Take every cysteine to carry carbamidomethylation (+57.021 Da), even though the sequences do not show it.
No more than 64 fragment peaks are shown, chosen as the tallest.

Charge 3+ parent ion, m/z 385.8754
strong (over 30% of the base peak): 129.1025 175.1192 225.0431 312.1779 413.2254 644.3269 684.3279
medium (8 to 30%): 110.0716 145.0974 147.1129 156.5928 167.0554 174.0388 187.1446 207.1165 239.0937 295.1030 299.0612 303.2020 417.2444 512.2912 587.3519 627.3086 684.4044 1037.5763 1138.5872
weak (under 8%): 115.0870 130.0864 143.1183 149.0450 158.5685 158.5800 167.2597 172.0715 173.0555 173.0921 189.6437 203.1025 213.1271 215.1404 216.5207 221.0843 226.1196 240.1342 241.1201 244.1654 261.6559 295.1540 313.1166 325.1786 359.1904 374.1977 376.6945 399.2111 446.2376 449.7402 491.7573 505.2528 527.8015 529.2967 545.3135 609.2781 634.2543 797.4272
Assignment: KETLGDVTHR
P(correct): 99%
Monoisotopic mass: 1154.6044 Da; Precursor mass error: -0.0 ppm; Intensity explained: 41%; Measured neutral mass: 1154.604 Da
Labelled peaks: 110.07 is H immonium, 156.59 is y2^2, 173.06 is int GD, 175.12 is y1, 187.14 is int TL-28, 207.12 is y3^2, 215.14 is int TL, 240.13 is b2-18, 241.12 is b2-17, 295.15 is y2-17, 312.18 is y2, 359.19 is b3, 399.21 is y7^2, 413.23 is y3, 449.74 is y8^2, 505.25 is y9-18^2, 512.29 is y4, 529.30 is b5, 644.33 is b6, 797.43 is y7

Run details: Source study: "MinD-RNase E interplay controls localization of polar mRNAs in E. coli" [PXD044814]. The biological source of the sample is Escherichia coli. The sample: strain: chi1488 (minicell-producing); material: minicells (cell poles); extract: anti-GFP pull-down of MS2-GFP-bound RNA, on-bead tryptic digest. enzyme=trypsin. Acquisition was done on Q Exactive Plus. The software merged each recognised isotope cluster into one peak at charge 1.